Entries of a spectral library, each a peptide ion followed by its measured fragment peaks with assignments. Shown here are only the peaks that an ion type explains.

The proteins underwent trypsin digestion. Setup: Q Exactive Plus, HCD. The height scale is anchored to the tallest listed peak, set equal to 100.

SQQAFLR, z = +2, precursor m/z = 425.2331
60.045/77 (a1)
84.045/35 (immonium Q-NH3)
86.097/100 (immonium L/I)
101.071/15 (immonium Q)
120.081/23 (immonium F)
158.092/18 (y1-NH3)
175.119/53 (y1)
199.072/5 (b2-NH3)
216.098/21 (b2)
288.203/20 (y2)
435.274/6 (y3)
506.308/21 (y4)
634.372/31 (y5)
Posterior probability: 0.98

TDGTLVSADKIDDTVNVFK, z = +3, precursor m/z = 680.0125
147.113/48 (y1)
159.076/26 (internal GT)
185.164/45 (internal LV-CO)
187.144/25 (internal TL-CO)
189.087/56 (a2)
213.160/24 (internal LV)
215.139/12 (internal TL)
217.082/100 (b2)
244.129/27 (internal DK)
254.150/51 (y4(2+))
256.092/31 (b3-H2O)
272.162/22 (internal GTL)
274.102/57 (b3)
294.181/70 (y2)
357.140/29 (b4-H2O)
507.293/12 (y4)
726.377/22 (y13(2+))
726.874/23 (y13(2+) 13C)
822.433/13 (y7)
937.463/46 (y8)
1050.547/34 (y9)
Posterior probability: 0.90